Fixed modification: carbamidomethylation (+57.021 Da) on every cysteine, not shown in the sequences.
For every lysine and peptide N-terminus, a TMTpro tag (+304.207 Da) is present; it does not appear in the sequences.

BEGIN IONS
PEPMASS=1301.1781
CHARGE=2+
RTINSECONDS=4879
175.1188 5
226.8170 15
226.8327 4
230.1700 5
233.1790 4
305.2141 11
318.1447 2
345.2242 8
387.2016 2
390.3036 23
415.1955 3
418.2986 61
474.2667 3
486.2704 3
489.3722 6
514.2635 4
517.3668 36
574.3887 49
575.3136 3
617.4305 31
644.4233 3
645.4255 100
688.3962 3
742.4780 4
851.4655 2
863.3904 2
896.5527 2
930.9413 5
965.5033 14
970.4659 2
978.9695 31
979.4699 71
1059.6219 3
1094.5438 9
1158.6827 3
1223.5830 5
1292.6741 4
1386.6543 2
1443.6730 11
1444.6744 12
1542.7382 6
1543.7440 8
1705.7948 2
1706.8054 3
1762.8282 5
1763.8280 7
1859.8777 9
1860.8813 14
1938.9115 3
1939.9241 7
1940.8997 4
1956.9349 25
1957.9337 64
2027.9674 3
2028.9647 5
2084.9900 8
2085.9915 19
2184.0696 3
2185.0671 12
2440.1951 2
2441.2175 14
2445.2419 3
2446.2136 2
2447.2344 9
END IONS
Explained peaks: y1 (175.1188), intact tag (305.2141), internal-PGY (318.1447), y3 (345.2242), a1 (390.3036), internal-PPGY (415.1955), b1 (418.2986), y4 (474.2667), a2 (489.3722), internal-PPGYV (514.2635), b2 (517.3668), b3 (574.3887), y5 (575.3136), a4 (617.4305), b4 (645.4255), y6 (688.3962), b5 (742.4780), y7 (851.4655), b7 (896.5527), y9 (965.5033), y18++ (978.9695), y18++ isotope (979.4699), b8 (1059.6219), y10 (1094.5438), b9 (1158.6827), y11 (1223.5830), parent-NH3++ (1292.6741), y12 (1386.6543), y13 (1443.6730), y13 isotope (1444.6744), y14 (1542.7382), y14 isotope (1543.7440), y15 (1705.7948), y15 isotope (1706.8054), y16 (1762.8282), y16 isotope (1763.8280), y17 (1859.8777), y17 isotope (1860.8813), y18-H2O (1938.9115), y18 (1956.9349), y19 (2027.9674), y19 isotope (2028.9647), y20 (2084.9900), y20 isotope (2085.9915), y21 (2184.0696)
Sequence: LVGAPPGYVGYEEGGYLTEAVR, 99%
Mods: only the fixed ones | Molecular formula: C113[13C]7H182N26[15N]2O36 | Calculated monoisotopic mass: 2600.3447 Da | Error: -1.2 ppm | Share of listed intensity explained: 80% | Cleavages seen: 19 of 21 | Observed mass: 2600.342 Da

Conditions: Digestion enzyme: trypsin. What were the spectra measured on? Orbitrap Fusion Lumos.